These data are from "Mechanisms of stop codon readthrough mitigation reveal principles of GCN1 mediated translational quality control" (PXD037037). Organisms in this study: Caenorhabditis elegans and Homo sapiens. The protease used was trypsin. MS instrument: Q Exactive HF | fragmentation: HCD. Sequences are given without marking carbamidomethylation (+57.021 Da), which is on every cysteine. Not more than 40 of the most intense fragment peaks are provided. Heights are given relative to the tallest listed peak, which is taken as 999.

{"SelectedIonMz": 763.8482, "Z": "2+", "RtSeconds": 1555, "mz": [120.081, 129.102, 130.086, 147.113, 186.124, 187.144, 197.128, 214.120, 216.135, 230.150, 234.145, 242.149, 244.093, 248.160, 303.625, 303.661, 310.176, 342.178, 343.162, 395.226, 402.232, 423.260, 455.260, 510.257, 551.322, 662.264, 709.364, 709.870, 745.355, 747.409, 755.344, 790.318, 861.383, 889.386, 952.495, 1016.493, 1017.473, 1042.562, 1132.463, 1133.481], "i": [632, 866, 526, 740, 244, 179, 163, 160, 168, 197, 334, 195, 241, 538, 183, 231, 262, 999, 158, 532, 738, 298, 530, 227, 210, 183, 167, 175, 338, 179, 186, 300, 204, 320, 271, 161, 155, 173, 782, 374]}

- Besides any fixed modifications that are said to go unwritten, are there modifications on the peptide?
  No, nothing to report.

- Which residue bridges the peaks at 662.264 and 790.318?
  Gap 128.054: glutamine (Q), residue mass 128.059.

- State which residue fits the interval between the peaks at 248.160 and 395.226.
  gap=147.066; residue=phenylalanine (F); residue mass=147.068

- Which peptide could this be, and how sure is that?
  ERCSEQVQDFTK
Posterior probability: 0.99
Could also be: nothing close

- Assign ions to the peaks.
  120.081 immonium F; 129.102 y1-18; 130.086 y1-17; 147.113 y1; 230.150 y2-18; 248.160 y2; 343.162 int. VQD; 395.226 y3; 510.257 y4; 662.264 b5; 755.344 parent-17^2+; 790.318 b6; 861.383 a7; 889.386 b7; 1132.463 b9